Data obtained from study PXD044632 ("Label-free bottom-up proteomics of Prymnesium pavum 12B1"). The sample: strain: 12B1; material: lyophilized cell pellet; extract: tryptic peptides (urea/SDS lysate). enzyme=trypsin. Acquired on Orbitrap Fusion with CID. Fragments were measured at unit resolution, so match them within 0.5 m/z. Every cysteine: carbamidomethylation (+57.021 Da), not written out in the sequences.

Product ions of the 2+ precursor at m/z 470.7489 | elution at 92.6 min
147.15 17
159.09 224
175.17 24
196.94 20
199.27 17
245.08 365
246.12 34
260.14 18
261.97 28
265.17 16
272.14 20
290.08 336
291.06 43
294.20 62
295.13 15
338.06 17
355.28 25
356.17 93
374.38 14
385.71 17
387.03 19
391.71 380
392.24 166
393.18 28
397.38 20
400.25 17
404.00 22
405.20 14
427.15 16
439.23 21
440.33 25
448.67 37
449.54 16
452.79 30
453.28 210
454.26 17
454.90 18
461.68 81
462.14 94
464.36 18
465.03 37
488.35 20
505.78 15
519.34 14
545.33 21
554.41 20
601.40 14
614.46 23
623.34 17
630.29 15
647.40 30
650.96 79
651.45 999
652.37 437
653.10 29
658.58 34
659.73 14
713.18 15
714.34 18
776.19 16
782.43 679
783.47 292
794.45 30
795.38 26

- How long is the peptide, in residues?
  Peptide length = 8 residues.

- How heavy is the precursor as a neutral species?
  The expression (m/z − 1.00728) × 2 evaluates to 939.483 Da.

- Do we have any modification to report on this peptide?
  No reportable modification.

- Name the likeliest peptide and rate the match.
  SAMPFLFK (firm)

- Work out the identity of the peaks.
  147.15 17 unknown
159.09 224 b2
175.17 24 unknown
196.94 20 unknown
199.27 17 unknown
245.08 365 unknown
246.12 34 unknown
260.14 18 unknown
261.97 28 unknown
265.17 16 unknown
272.14 20 unknown
290.08 336 b3
291.06 43 unknown
294.20 62 y2
295.13 15 unknown
338.06 17 unknown
355.28 25 unknown
356.17 93 unknown
374.38 14 unknown
385.71 17 unknown
387.03 19 unknown
391.71 380 y6(2+)
392.24 166 unknown
393.18 28 unknown
397.38 20 unknown
400.25 17 unknown
404.00 22 unknown
405.20 14 unknown
427.15 16 unknown
439.23 21 unknown
440.33 25 unknown
448.67 37 unknown
449.54 16 unknown
452.79 30 unknown
453.28 210 unknown
454.26 17 unknown
454.90 18 unknown
461.68 81 p-H2O(2+)
462.14 94 unknown
464.36 18 unknown
465.03 37 unknown
488.35 20 unknown
505.78 15 unknown
519.34 14 unknown
545.33 21 unknown
554.41 20 y4
601.40 14 unknown
614.46 23 unknown
623.34 17 unknown
630.29 15 unknown
647.40 30 b6
650.96 79 unknown
651.45 999 y5
652.37 437 y5+i
653.10 29 unknown
658.58 34 unknown
659.73 14 unknown
713.18 15 unknown
714.34 18 unknown
776.19 16 unknown
782.43 679 y6
783.47 292 y6+i
794.45 30 b7
795.38 26 unknown

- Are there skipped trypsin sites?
  None present.

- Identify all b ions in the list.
  b2, b3, b6 and b7.